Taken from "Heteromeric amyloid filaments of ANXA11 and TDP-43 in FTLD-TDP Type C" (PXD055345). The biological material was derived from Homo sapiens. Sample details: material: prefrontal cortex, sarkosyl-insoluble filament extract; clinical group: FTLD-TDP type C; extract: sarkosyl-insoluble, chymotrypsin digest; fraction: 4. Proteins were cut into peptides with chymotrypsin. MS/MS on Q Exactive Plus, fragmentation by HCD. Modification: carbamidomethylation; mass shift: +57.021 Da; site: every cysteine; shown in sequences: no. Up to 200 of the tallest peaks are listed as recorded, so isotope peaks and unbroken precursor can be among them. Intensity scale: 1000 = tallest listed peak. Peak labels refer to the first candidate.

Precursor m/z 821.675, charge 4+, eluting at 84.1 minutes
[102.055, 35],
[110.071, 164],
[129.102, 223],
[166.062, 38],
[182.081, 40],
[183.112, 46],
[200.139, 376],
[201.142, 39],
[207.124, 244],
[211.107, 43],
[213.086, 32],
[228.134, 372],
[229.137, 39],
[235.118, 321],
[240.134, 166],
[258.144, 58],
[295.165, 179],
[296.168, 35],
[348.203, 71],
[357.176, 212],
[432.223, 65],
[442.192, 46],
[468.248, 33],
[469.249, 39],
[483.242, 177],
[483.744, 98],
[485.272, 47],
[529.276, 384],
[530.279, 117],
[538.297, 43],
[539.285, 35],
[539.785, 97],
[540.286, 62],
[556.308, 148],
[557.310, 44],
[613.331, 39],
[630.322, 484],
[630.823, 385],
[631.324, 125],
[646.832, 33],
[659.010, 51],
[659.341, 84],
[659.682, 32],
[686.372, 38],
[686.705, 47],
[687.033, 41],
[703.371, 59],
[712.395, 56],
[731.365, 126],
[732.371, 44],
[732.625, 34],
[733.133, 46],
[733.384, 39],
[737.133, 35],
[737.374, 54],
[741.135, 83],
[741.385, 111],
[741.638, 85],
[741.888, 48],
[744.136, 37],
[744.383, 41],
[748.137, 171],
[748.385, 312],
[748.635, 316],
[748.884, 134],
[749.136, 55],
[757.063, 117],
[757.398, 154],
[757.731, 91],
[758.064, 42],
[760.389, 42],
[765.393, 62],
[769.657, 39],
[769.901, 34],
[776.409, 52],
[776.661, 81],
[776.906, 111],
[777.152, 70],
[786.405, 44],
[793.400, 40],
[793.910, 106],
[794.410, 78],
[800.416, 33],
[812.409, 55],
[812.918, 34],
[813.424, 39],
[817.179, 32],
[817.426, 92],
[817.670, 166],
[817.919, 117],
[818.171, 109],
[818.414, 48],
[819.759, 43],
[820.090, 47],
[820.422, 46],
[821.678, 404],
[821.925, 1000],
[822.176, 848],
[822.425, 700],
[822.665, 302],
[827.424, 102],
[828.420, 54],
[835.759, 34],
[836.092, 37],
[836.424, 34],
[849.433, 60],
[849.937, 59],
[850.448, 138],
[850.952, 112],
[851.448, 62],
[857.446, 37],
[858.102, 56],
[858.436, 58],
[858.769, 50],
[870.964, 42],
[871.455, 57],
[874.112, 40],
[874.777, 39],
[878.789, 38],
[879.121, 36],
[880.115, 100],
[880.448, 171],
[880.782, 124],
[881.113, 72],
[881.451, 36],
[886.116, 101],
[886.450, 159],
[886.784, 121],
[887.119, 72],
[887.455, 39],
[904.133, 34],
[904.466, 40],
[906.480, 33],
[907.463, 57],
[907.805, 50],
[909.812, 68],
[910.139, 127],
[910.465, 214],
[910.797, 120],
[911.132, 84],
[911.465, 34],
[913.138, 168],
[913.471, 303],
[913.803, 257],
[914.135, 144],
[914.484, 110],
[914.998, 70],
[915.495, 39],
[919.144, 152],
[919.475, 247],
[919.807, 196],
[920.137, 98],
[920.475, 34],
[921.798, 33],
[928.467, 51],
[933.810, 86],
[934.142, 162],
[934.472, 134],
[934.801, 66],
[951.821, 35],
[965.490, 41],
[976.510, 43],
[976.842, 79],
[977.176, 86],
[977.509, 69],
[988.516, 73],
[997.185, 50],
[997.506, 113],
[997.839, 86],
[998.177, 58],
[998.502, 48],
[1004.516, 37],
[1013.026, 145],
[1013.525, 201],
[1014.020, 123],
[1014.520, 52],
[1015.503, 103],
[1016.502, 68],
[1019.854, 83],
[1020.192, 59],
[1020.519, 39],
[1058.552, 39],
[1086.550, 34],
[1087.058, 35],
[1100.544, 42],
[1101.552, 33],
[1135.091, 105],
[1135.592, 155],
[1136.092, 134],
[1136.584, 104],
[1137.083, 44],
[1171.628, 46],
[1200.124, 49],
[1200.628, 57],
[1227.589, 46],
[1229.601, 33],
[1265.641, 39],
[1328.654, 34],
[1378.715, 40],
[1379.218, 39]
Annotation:
| m/z | ion |
|---|---|
| 102.055 | E immonium |
| 110.071 | H immonium |
| 182.081 | y1 |
| 200.139 | a2 |
| 201.142 | a2 iso1 |
| 207.124 | int(PH-CO) |
| 211.107 | b2-NH3 |
| 213.086 | int(PD) |
| 228.134 | b2 |
| 229.137 | b2 iso1 |
| 235.118 | int(PH) |
| 240.134 | int(EK-H2O) |
| 258.144 | int(EK) |
| 295.165 | y2 |
| 296.168 | y2 iso1 |
| 348.203 | int(PHI) |
| 357.176 | b3 |
| 432.223 | y3 |
| 442.192 | int(PDTQ) |
| 468.248 | b4-NH3 |
| 485.272 | b4 |
| 529.276 | y4 |
| 530.279 | y4 iso1 |
| 538.297 | b5-H2O |
| 539.285 | b5-NH3 |
| 556.308 | b5 |
| 557.310 | b5 iso1 |
| 613.331 | b6 |
| 630.322 | y11^2 |
| 630.823 | y11^2 iso1 |
| 631.324 | y11^2 iso2 |
| 686.372 | y18^3 |
| 686.705 | y18^3 iso1 |
| 687.033 | y18^3 iso2 |
| 712.395 | b7 |
| 737.374 | y13^2 |
| 757.063 | y20^3 |
| 757.398 | y20^3 iso1 |
| 757.731 | y20^3 iso2 |
| 758.064 | y20^3 iso3 |
| 793.910 | y14^2 |
| 794.410 | y14^2 iso1 |
| 817.179 | precursor-H2O^4 |
| 817.426 | precursor-NH3^4 |
| 817.670 | precursor-NH3^4 iso1 |
| 817.919 | precursor-NH3^4 iso2 |
| 818.171 | precursor-NH3^4 iso3 |
| 819.759 | y22^3 |
| 820.090 | y22^3 iso1 |
| 820.422 | y22^3 iso2 |
| 821.678 | precursor^4 |
| 821.925 | precursor^4 iso1 |
| 822.176 | precursor^4 iso2 |
| 822.425 | precursor^4 iso3 |
| 827.424 | b8 |
| 828.420 | b8 iso1 |
| 849.433 | b16^2 |
| 849.937 | b16^2 iso1 |
| 850.448 | y15^2 |
| 850.952 | y15^2 iso1 |
| 851.448 | y15^2 iso2 |
| 858.102 | y23^3 |
| 858.436 | y23^3 iso1 |
| 858.769 | y23^3 iso2 |
| 886.116 | b25^3 |
| 886.450 | b25^3 iso1 |
| 886.784 | b25^3 iso2 |
| 887.119 | b25^3 iso3 |
| 910.139 | y25^3 |
| 910.465 | y25^3 iso1 |
| 910.797 | y25^3 iso2 |
| 911.132 | y25^3 iso3 |
| 919.144 | b26^3 |
| 919.475 | b26^3 iso1 |
| 919.807 | b26^3 iso2 |
| 920.137 | b26^3 iso3 |
| 928.467 | b9 |
| 933.810 | y26^3 |
| 934.142 | y26^3 iso1 |
| 934.472 | y26^3 iso2 |
| 934.801 | y26^3 iso3 |
| 976.510 | y27^3 |
| 976.842 | y27^3 iso1 |
| 977.176 | y27^3 iso2 |
| 977.509 | y27^3 iso3 |
| 997.185 | b28^3 |
| 1004.516 | b19-NH3^2 |
| 1013.026 | b19^2 |
| 1013.525 | b19^2 iso1 |
| 1014.020 | b19^2 iso2 |
| 1014.520 | b19^2 iso3 |
| 1015.503 | b10 |
| 1016.502 | b10 iso1 |
| 1135.091 | y20^2 |
| 1135.592 | y20^2 iso1 |
| 1136.092 | y20^2 iso2 |
| 1136.584 | y20^2 iso3 |
| 1227.589 | b12 |
Sequences that fit:
- NLEKAGVDTSPDTQKILVDSREATSVPHIY | very high
Formula: C142H231N39O50
Calculated mass: 3282.6732 Da
Intensity explained: 64%
Backbone bonds with an ion: 19 of 29
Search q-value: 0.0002
Protein: Thioredoxin reductase 2, mitochondrial (TXNRD2, Q9NNW7)
Position in protein: 326-355
Species: Homo sapiens
Residues whose order the peaks leave open: N1-L2, P11-D12, T13-K15, V18-D19, S20-S25